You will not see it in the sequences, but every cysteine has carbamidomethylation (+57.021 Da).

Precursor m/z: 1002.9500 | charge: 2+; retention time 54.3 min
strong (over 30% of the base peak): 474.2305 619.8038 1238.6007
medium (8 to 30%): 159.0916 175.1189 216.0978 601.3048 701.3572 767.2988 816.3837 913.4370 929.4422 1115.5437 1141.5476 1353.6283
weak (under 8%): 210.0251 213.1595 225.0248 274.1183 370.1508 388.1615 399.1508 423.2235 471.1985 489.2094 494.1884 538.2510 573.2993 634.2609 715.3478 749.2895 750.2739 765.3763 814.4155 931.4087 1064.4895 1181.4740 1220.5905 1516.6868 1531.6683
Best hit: WSNTYDPPLDDGAVPSDR, 99%
Mods: none
Theoretical neutral mass: 2003.8861 Da
Mass error: -0.3 ppm
Intensity explained: 81%
Backbone bonds with an ion: 12 of 17
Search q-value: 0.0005
From protein: F-actin-capping protein subunit beta (PLOB_00039598, A0ABN8MZC2)
Protein's organism: Porites lobata
Peak annotations: {"y1": 175.1189, "y4": 474.2305, "y5": 573.2993, "y7": 701.3572, "y8": 816.3837, "y9": 931.4087, "y11": 1141.5476, "y12": 1238.6007, "y12 2+": 619.8038, "y13": 1353.6283, "y14": 1516.6868, "b2": 274.1183, "b3": 388.1615, "b4": 489.2094, "b6": 767.2988, "b14": 1531.6683, "y12-H2O": 1220.5905, "b3-H2O": 370.1508, "b4-H2O": 471.1985, "b5-H2O": 634.2609, "b6-H2O": 749.2895, "b6-NH3": 750.2739, "internal NT": 216.0978, "internal DPPL": 423.2235, "internal NTYD": 494.1884, "internal PPLDD": 538.2510, "Imm-W": 159.0916}

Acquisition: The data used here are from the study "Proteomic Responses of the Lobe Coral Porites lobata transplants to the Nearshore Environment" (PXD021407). Derived from Porites lobata. Sample details: material: coral fragment; extract: host S9 post-mitochondrial protein fraction, tryptic digest. Digestion was done with trypsin. The measurements used Q Exactive as the mass spectrometer and HCD for fragmentation.